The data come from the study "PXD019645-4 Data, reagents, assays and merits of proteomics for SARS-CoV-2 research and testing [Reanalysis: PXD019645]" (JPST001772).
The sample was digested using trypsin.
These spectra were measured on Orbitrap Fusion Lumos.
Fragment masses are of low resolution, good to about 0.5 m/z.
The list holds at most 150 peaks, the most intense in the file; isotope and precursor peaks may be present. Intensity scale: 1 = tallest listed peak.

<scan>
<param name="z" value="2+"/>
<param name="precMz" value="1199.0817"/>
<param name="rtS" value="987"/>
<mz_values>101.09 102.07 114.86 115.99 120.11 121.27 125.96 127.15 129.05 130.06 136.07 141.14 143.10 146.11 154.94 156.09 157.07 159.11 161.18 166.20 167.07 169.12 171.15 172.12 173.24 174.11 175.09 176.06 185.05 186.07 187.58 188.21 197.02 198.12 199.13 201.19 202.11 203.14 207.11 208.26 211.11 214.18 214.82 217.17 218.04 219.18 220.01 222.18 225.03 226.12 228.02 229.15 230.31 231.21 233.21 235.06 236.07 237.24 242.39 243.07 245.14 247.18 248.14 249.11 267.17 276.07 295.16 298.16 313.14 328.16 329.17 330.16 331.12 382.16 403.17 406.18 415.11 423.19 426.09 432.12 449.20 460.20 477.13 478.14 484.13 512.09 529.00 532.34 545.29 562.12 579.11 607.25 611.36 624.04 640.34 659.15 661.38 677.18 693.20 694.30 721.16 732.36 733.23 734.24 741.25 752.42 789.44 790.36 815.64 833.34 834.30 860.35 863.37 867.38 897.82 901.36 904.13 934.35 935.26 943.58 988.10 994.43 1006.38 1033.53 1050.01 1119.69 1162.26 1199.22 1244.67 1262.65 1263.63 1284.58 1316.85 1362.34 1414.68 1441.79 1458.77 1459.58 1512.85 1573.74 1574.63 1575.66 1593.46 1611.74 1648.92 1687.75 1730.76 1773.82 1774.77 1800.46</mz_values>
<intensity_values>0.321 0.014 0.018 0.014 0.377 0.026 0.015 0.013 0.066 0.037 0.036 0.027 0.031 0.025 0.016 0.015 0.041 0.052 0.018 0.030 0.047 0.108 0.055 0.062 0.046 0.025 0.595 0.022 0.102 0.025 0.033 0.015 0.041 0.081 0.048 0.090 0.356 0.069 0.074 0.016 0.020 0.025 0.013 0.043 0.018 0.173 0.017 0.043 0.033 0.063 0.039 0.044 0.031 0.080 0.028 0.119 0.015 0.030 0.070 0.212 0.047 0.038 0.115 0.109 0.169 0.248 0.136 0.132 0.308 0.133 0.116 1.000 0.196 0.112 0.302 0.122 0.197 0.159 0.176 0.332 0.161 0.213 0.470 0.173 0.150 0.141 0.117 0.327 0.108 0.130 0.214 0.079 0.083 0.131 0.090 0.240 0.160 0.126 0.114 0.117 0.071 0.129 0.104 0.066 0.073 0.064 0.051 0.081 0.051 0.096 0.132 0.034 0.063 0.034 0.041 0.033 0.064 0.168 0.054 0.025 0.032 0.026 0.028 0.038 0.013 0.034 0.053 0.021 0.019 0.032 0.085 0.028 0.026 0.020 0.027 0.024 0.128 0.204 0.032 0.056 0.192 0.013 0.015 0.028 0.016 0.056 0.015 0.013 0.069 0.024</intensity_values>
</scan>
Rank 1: SNQFFSLDPVTGAVTTAEELDR (prob. 99%)
Modified residues: none; Chemical formula: C104H161N27O38; Intensity explained: 40%
Explained peaks:
175.09 y1
403.17 y3
532.34 y4
661.38 y5
732.36 y6
833.34 y7
934.35 y8
1033.53 y9
1262.65 y12
1458.77 y14
1573.74 y15
202.11 b2
330.16 b3
477.13 b4
624.04 b5
157.07 y1-H2O
1441.79 y14-NH3
185.05 b2-NH3
313.14 b3-NH3
460.20 b4-NH3
607.25 b5-NH3
693.20 b6-H2O
694.30 b6-NH3
449.20 a4
120.11 imm(F)
478.14 b4 M+1
935.26 y8 M+1